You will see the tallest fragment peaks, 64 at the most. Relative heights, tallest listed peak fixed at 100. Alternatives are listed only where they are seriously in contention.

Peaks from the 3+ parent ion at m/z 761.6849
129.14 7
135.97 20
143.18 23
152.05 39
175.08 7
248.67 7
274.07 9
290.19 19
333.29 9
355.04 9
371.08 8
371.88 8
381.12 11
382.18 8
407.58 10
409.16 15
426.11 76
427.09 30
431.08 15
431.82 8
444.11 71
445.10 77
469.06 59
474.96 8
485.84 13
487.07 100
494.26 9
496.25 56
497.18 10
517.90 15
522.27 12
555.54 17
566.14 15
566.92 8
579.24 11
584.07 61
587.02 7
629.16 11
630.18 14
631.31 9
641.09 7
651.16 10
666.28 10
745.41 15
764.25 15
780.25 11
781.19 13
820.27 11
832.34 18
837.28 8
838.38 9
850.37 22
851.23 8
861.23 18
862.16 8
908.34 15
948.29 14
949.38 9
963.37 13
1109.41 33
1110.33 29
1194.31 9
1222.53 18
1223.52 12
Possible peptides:
1. DVGHLEEGASGGLLSPST(ph)PHSR (0.90)
2. DVGHLEEGASGGLLSPS(ph)TPHSR (0.05)
The peaks do not settle the modification site.
Modified residues: phosphorylation on T18; Molecular formula: C92H148N29O37P; Theoretical neutral mass: 2282.0329 Da; Precursor error: +0.0 ppm; Taxon: Mus musculus; Stretches of unproven order: D1-H4, S10-G12, S17-T18, P19-S21
Fragment matches, assuming the first: y1 = 175.08, y4++ = 248.67, y5-H3PO4++ = 290.19, y3-H2O or a4 = 381.12, b4 = 409.16, a5 = 494.26, y4 = 496.25, y4 isotope = 497.18, b11-H2O++ = 517.90, b5 = 522.27, b12++ or y17-H3PO4+++ = 555.54, y5-H3PO4 = 579.24, b6 = 651.16, y6-H3PO4 = 666.28, y6 = 764.25, b7 = 780.25, y17-H3PO4++ = 832.34, b8 = 837.28, y8-H3PO4 = 850.37, y8-H3PO4 isotope = 851.23, y7 = 861.23, y7 isotope = 862.16, b9 = 908.34, y8 = 948.29, y8 isotope = 949.38, y9-H3PO4 = 963.37, b12 = 1109.41, b12 isotope = 1110.33, b13 = 1222.53, b13 isotope = 1223.52

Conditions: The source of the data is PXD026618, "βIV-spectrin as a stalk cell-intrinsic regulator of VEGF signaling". The origin of the sample is Mus musculus. Experimental condition: material: endothelial cells; extract: phosphopeptide enrichment, Fe-NTA. Measured on Orbitrap Fusion Lumos. Low-resolution MS/MS; allow 0.5 m/z on fragment masses.